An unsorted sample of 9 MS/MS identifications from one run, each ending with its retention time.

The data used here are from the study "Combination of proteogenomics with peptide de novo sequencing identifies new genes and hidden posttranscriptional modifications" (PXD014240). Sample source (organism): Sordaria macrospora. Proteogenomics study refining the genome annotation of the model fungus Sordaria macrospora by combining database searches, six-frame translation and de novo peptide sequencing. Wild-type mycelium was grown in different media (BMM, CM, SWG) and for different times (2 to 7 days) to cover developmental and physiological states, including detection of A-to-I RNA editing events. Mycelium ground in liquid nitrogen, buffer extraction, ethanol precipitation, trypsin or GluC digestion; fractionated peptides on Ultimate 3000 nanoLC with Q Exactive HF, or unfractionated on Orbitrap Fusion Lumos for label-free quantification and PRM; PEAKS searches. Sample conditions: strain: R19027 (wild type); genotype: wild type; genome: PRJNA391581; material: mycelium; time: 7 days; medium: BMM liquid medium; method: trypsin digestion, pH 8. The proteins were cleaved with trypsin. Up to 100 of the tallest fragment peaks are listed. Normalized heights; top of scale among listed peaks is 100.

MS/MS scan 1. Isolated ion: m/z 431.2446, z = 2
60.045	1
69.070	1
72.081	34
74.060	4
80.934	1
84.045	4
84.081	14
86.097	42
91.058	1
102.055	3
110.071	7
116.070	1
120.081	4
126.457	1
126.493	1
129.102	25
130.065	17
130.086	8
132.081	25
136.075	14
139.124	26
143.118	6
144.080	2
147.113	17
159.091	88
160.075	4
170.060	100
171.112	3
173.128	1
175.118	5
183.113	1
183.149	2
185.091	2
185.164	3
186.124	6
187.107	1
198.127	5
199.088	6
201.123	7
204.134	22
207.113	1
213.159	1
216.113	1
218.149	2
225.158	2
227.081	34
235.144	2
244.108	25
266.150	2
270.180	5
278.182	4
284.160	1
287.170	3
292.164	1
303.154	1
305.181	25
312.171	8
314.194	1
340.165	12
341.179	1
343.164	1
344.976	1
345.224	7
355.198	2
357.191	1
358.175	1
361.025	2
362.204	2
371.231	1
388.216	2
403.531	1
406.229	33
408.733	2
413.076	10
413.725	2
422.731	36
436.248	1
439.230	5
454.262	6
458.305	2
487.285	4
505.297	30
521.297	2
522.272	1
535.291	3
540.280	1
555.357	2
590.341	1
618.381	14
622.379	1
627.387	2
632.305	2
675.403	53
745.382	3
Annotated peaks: 159.09 [imm(W)]; 675.40 [y7]; 86.10 [imm(L/I)]; 422.73 [p-NH3^2+]; 72.08 [imm(V)]; 406.23 [y4]; 505.30 [y5]; 129.10 [y1-H2O]; 244.11 [b2]; 305.18 [y3]; 204.13 [y2]; 147.11 [y1]; 84.08 [imm(K-NH3)]; 618.38 [y6]; 130.09 [y1-NH3]; 201.12 [int VT]; 186.12 [y2-H2O]; 143.12 [int GI-CO]; 270.18 [int GIV]; 74.06 [imm(T)]; 487.29 [y5-H2O]; 171.11 [int GI]; 185.16 [int IV-CO]; 287.17 [y3-H2O]; 388.22 [y4-H2O]; 213.16 [int IV]; 357.19 [b3]; 183.11 [int VT-H2O]; 187.11 [y2-NH3]; 216.11 [a2]; 371.23 [int GIVT]; 173.13 [int VT-CO]
Proposed peptide: WGIVTTGK
Estimated confidence: 99%
tR = 31.8 min

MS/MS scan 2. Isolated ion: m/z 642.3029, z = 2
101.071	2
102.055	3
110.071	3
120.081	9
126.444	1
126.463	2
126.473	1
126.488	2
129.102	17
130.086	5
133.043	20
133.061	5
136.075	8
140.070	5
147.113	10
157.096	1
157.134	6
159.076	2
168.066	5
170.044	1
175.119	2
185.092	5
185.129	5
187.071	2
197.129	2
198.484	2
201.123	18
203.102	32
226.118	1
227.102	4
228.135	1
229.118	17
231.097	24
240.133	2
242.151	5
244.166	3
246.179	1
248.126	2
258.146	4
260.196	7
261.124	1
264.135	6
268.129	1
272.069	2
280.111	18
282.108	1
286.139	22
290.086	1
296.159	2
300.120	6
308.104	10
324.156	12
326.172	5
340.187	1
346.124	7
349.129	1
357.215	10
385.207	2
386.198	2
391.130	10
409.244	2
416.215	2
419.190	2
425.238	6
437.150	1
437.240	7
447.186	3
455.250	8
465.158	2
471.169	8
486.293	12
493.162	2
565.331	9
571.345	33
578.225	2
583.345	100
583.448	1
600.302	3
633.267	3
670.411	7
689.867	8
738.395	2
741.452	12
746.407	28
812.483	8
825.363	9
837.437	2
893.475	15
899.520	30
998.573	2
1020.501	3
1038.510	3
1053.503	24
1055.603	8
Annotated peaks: 583.35 [y5]; 203.10 [a2]; 746.41 [y6]; 231.10 [b2]; 1053.50 [y8]; 133.04 [imm(C(cam))]; 129.10 [y1-H2O]; 893.48 [y7]; 486.29 [y4]; 324.16 [int PPE]; 391.13 [b3]; 147.11 [y1]; 565.33 [y5-H2O]; 120.08 [imm(F)]; 471.17 [int C[Carbamidomethyl]FY]; 136.08 [imm(Y)]; 437.24 [int PPEI]; 260.20 [y2]; 130.09 [y1-NH3]; 102.06 [imm(E)]; 437.15 [int EC[Carbamidomethyl]F]; 340.19 [int PEI]
Proposed peptide: TEC[Carbamidomethyl]FYPPEIK
Estimated confidence: 99%
tR = 46.6 min

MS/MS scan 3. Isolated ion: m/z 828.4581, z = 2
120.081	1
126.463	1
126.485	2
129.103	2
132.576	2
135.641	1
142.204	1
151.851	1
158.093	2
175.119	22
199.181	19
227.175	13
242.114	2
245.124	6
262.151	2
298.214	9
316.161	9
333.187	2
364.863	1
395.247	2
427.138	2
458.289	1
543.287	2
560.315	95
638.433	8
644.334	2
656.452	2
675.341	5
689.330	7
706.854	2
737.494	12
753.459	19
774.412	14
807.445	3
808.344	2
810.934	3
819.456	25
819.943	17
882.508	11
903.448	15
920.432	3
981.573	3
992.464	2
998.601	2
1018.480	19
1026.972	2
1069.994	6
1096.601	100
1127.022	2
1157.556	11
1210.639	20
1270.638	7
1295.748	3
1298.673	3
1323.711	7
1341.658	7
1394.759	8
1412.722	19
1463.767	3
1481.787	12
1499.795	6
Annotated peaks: 1096.60 [b10]; 560.32 [y5]; 819.46 [p-H2O^2+]; 175.12 [y1]; 1210.64 [b11]; 1412.72 [y13-NH3]; 1018.48 [y9]; 753.46 [b7]; 199.18 [a2]; 819.94 [p-NH3^2+]; 903.45 [y8]; 774.41 [y7]; 227.18 [b2]; 1481.79 [b14]; 882.51 [b8]; 1157.56 [y10-NH3]; 298.21 [b3]; 316.16 [y3-NH3]; 1394.76 [b13]; 638.43 [b6]; 1341.66 [y12-NH3]; 1323.71 [b12]; 1270.64 [y11-NH3]; 245.12 [y2-NH3]; 675.34 [y6]; 1463.77 [b14-H2O]; 981.57 [b9]; 543.29 [y5-NH3]; 333.19 [y3]; 644.33 [y11^2+]; 158.09 [y1-NH3]; 262.15 [y2]; 706.85 [y13-NH3^2+]
Proposed peptide: LIAALRDEVDNIASR
Estimated confidence: 99%
tR = 51.4 min

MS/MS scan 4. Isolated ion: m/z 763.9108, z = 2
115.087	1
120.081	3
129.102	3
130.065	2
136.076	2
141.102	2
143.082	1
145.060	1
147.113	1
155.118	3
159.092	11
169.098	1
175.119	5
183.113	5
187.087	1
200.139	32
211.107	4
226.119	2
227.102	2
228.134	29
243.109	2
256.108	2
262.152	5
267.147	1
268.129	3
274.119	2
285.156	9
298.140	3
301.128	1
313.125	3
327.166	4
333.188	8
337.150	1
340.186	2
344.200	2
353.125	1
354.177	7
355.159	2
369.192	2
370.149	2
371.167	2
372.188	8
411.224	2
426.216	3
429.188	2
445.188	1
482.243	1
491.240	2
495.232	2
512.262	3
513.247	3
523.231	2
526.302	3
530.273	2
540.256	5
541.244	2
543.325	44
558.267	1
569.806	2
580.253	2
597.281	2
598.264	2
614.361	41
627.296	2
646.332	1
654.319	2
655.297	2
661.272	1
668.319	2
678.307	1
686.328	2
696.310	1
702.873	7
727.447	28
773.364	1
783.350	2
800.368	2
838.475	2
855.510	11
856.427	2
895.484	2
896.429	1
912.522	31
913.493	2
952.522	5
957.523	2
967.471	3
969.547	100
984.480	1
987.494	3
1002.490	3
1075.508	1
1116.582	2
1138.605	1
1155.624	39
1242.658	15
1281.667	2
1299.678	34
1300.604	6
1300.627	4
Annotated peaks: 969.55 [y10]; 543.33 [y5]; 614.36 [y6]; 1155.62 [y11]; 1299.68 [y13]; 200.14 [a2]; 912.52 [y9]; 228.13 [b2]; 727.45 [y7]; 1242.66 [y12]; 159.09 [imm(W)]; 855.51 [y8]; 285.16 [b3]; 333.19 [y3]; 372.19 [b4]; 354.18 [b4-H2O]; 262.15 [y2]; 175.12 [y1]; 540.26 [b5-H2O]; 952.52 [y10-NH3]; 211.11 [b2-NH3]; 526.30 [y5-NH3]; 967.47 [b10-NH3]; 268.13 [b3-NH3]; 274.12 [int SW]; 530.27 [a5]; 429.19 [int WGGQ]; 598.26 [b6-NH3]; 569.81 [y11-NH3^2+]; 1281.67 [y13-H2O]; 838.48 [y8-NH3]; 355.16 [b4-NH3]; 597.28 [b6-H2O]; 800.37 [b8]; 256.11 [int SW-H2O]; 141.10 [int AP-CO]; 541.24 [b5-NH3]; 243.11 [int GGQ]; 301.13 [int WGG]; 169.10 [int AP]; 1138.61 [y11-NH3]; 984.48 [b10]; 558.27 [b5]; 267.15 [b3-H2O]; 896.43 [b9-NH3]; 145.06 [int GS]
Proposed peptide: NLGSWGGQIAPIASR
Estimated confidence: 99%
tR = 58.2 min

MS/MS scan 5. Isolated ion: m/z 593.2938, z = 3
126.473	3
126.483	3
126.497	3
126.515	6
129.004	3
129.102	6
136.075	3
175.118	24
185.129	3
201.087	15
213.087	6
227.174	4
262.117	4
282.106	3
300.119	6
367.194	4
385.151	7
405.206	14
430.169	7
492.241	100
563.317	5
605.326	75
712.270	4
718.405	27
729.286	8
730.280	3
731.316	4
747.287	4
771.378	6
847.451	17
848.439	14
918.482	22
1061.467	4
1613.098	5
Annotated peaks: 492.24 [y4]; 605.33 [y5]; 718.41 [y6]; 175.12 [y1]; 918.48 [y8]; 847.45 [y7]; 201.09 [int AE]; 405.21 [y3]; 729.29 [b7-H2O]; 430.17 [b4-H2O]; 300.12 [int PDS]; 213.09 [int PD]; 262.12 [int FN]; 747.29 [b7]; 227.17 [int LL]; 282.11 [int PDS-H2O]; 185.13 [int IA]
Proposed peptide: EGFNPDSIAELLSTER
Estimated confidence: 99%
tR = 88.5 min

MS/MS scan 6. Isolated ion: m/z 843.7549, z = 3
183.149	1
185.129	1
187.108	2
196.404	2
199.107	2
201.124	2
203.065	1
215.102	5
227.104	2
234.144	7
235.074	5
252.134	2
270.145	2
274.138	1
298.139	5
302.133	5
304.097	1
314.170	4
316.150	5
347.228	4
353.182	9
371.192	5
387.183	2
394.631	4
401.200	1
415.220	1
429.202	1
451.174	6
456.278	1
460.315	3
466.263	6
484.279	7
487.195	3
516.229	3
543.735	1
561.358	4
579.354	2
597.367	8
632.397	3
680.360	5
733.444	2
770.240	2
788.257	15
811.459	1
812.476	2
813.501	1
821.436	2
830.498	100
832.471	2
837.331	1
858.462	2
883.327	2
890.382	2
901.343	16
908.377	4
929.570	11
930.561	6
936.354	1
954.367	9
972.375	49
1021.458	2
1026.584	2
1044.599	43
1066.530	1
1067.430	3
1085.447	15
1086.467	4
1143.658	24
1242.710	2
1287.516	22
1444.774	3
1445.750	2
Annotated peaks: 830.50 [y8]; 972.38 [b9]; 1044.60 [y10]; 1143.66 [y11]; 1287.52 [b12]; 901.34 [b8]; 788.26 [b7]; 1085.45 [b10]; 929.57 [y9]; 954.37 [b9-H2O]; 234.14 [y2]; 484.28 [int PTATI]; 316.15 [int LSD]; 235.07 [b2]; 371.19 [int PTAT]; 298.14 [int LSD-H2O]; 215.10 [int DV]; 302.13 [int SDV]; 314.17 [int DVV]; 347.23 [y3]; 908.38 [b9-CH4SO]; 561.36 [y5]; 632.40 [y6]; 460.32 [y4]; 1444.77 [y14]; 187.11 [int DV-CO]; 812.48 [y8-H2O]; 270.15 [int PTA]; 387.18 [int ALSD]; 1021.46 [b10-CH4SO]; 883.33 [b8-H2O]; 770.24 [b7-H2O]; 252.13 [int PTA-H2O]; 733.44 [y7]; 201.12 [int LS]; 199.11 [int PT]; 1026.58 [y10-H2O]; 1242.71 [y12]; 185.13 [int IA]; 203.07 [int SD]; 456.28 [y9-H2O^2+]; 274.14 [int TAT]; 401.20 [int SDVV]; 415.22 [int LSDV]; 304.10 [b3-H2O]
Proposed peptide: M[Oxidation]SSFGDM[Oxidation]IALSDVVDVPTATIISK
Estimated confidence: 99%
tR = 89.7 min

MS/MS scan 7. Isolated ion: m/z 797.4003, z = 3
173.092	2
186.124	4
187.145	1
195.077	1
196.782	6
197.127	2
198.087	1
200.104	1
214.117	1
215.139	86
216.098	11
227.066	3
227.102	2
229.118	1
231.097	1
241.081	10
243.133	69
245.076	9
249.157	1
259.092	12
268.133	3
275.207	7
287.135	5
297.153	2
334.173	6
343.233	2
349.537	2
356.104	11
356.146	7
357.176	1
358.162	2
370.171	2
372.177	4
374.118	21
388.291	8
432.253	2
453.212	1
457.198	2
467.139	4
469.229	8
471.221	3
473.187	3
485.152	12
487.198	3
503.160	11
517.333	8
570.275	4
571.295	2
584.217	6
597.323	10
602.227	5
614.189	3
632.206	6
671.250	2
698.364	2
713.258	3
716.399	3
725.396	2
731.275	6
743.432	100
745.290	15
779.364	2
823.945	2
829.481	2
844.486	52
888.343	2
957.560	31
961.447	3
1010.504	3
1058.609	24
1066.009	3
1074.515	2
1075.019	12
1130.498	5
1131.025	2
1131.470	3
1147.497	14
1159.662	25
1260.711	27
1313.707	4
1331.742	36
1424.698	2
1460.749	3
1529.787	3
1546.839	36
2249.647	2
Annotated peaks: 743.43 [y6]; 215.14 [a2]; 243.13 [b2]; 844.49 [y7]; 1331.74 [y12]; 1546.84 [y14]; 957.56 [y8]; 1260.71 [y11]; 1159.66 [y10]; 1058.61 [y9]; 374.12 [int EED]; 745.29 [b6]; 259.09 [int EE]; 216.10 [int SQ]; 503.16 [int EEDE]; 241.08 [int EE-H2O]; 597.32 [int PEELK]; 245.08 [int ED]; 517.33 [y4]; 388.29 [y3]; 469.23 [int PEEL]; 356.15 [int PEE]; 275.21 [y2]; 1130.50 [b10]; 287.14 [int SQA]; 1313.71 [y12-H2O]; 372.18 [b3]; 227.07 [int ED-H2O]; 487.20 [b4]; 473.19 [int DEEV]; 1066.01 [y19-NH3^2+]; 1529.79 [y14-NH3]; 1074.52 [y19^2+]; 227.10 [int PE]; 358.16 [int EEV]; 173.09 [int AT]; 229.12 [int EV]; 198.09 [int SQ-H2O]; 231.10 [int EE-CO]; 200.10 [int QA]
Proposed peptide: IEEDEEVSQATTTLTPEELKK
Estimated confidence: 99%
tR = 46.6 min

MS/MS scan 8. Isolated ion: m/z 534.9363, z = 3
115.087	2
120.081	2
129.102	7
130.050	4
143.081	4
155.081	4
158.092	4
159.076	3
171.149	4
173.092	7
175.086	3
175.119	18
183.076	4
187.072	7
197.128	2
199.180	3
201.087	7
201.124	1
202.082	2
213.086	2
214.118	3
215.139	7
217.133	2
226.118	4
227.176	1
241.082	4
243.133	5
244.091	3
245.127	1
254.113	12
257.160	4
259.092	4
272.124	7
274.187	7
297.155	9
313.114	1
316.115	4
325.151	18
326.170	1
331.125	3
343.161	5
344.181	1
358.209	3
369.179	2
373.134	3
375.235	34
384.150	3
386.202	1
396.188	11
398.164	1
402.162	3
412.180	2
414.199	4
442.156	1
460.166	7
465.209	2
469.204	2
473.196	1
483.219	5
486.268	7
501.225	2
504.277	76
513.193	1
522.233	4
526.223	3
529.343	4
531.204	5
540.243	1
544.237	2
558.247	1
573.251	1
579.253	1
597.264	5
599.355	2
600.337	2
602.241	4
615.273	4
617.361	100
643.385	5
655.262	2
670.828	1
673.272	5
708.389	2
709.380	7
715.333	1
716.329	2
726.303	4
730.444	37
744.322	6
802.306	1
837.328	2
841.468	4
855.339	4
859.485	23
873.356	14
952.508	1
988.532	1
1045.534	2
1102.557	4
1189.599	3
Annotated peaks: 617.36 [y5]; 504.28 [y4]; 730.44 [y6]; 375.24 [y3]; 859.49 [y7]; 175.12 [y1]; 325.15 [b4-H2O]; 873.36 [b10]; 254.11 [b3-H2O]; 396.19 [b5-H2O]; 272.12 [b3]; 274.19 [y2]; 486.27 [y4-H2O]; 201.09 [b2]; 173.09 [a2]; 215.14 [int EI-CO]; 187.07 [int GE]; 744.32 [b9]; 597.26 [b8-H2O]; 483.22 [b6-H2O]; 243.13 [int EI]; 343.16 [b4]; 257.16 [y2-NH3]; 855.34 [b10-H2O]; 316.12 [int GEE]; 841.47 [y7-H2O]; 143.08 [int AA]; 414.20 [b5]; 259.09 [int EE]; 183.08 [b2-H2O]; 241.08 [int EE-H2O]; 726.30 [b9-H2O]; 615.27 [b8]; 158.09 [y1-NH3]; 373.13 [int GGEE]; 199.18 [int IL-CO]; 331.13 [int SGGE]; 244.09 [int GGE]; 1189.60 [y11]; 214.12 [int AAA]; 159.08 [int AS]; 358.21 [y3-NH3]; 599.36 [y5-H2O]; 600.34 [y5-NH3]; 115.09 [int AA-CO]; 501.23 [b6]; 202.08 [int SGG]; 386.20 [a5]; 326.17 [int LET-H2O]; 558.25 [b7]; 227.18 [int IL]; 988.53 [y8]; 540.24 [b7-H2O]; 344.18 [int LET]; 201.12 [int TV]
Proposed peptide: EAAAASGGEEILETVR
Estimated confidence: 99%
tR = 48.4 min

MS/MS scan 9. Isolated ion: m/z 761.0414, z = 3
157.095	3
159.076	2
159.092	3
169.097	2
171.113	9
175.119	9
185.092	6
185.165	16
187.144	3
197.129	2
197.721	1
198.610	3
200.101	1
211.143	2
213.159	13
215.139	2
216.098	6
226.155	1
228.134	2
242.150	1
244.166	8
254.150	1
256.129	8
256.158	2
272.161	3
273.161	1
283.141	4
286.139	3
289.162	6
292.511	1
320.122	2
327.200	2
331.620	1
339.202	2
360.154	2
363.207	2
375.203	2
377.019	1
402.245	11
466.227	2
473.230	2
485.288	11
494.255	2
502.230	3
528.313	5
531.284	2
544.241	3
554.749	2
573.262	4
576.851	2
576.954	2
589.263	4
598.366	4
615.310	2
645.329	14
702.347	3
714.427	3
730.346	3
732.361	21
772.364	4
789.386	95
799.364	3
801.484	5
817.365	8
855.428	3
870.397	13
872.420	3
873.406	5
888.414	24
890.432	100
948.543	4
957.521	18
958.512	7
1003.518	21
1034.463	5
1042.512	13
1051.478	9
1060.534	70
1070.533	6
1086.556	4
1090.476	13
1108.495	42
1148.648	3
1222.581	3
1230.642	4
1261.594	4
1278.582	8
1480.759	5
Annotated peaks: 890.43 [y8]; 789.39 [y7]; 1060.53 [y10]; 1108.50 [b11]; 888.41 [b9]; 1003.52 [y9]; 732.36 [y6]; 645.33 [y5]; 1090.48 [b11-H2O]; 870.40 [b9-H2O]; 402.25 [y3]; 1051.48 [b10]; 171.11 [int GI]; 175.12 [y1]; 817.37 [b8]; 256.13 [b3]; 185.09 [b2]; 289.16 [y2]; 873.41 [y8-NH3]; 1230.64 [y12]; 772.36 [y7-NH3]; 589.26 [b6]; 799.36 [b8-H2O]; 272.16 [int GLT]; 702.35 [b7]; 157.10 [a2]; 872.42 [y8-H2O]; 187.14 [int LT-CO]; 502.23 [int PAFGE]; 228.13 [a3]; 159.08 [int TG]; 215.14 [int LT]; 360.15 [int TGSN]; 531.28 [y4]; 615.31 [int PAFGEL]; 169.10 [int PA]; 197.13 [int LT-H2O]; 254.15 [int GLT-H2O]
Proposed peptide: SPAFGELDAYGIGLTGSNELNR
Estimated confidence: 99%
tR = 78.5 min